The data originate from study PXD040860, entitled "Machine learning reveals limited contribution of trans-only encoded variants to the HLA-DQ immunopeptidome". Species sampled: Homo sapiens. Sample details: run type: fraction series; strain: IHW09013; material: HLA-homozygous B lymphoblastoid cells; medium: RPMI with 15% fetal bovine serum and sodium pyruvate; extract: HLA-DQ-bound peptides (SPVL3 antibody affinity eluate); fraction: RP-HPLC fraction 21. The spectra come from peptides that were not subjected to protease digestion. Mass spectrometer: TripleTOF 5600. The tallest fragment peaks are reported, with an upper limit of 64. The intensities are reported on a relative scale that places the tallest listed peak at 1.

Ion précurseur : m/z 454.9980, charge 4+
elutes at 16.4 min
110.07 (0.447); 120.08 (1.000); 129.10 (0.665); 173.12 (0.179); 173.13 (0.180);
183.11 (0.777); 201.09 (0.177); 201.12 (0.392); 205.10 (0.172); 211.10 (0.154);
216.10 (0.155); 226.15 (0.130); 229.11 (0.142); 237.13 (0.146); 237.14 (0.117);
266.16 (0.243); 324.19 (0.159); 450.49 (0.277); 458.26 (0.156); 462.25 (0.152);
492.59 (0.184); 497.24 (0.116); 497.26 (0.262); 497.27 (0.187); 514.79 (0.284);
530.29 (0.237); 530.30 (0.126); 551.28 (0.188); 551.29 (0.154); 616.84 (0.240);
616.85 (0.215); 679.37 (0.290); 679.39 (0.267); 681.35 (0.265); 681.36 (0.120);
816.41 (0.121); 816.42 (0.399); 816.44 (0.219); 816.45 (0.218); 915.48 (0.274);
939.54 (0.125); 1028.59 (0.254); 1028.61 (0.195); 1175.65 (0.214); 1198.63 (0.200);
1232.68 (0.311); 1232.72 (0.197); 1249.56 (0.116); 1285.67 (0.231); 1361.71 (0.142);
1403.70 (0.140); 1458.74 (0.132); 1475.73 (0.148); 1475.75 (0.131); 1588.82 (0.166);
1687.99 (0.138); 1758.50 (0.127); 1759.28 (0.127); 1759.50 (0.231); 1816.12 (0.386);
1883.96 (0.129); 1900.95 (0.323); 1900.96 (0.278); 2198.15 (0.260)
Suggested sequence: EVLNEGFLVHKGFKEA
Confidence: very high
Mods: none | Elemental formula: C84H129N21O24 | Calculated mass: 1815.9519 Da | Share of listed intensity explained: 46% | Backbone bonds with an ion: 10 of 15 | Protein match: Beta-1,4-glucuronyltransferase 1 (B4GAT1, O43505)
Ions assigned:
ion	m/z
imm H	110.07
imm F	120.08
y2-H2O	201.09
a2	201.12
internal-GF	205.10
b2-H2O	211.10
b2	229.11
internal-VH	237.13
internal-HK	266.16
b3-H2O	324.19
parent-H2O^4	450.49
y8^2	458.26
y13^3	492.59
y9^2	514.79
y14^3	530.29
y5	551.28
y11^2	616.85
y6	679.37
y12^2	681.36
y7	816.44
y8	915.48
y9	1028.59
y10	1175.65
y11	1232.68
y12	1361.71
y13-NH3	1458.74
y13	1475.75
y14	1588.82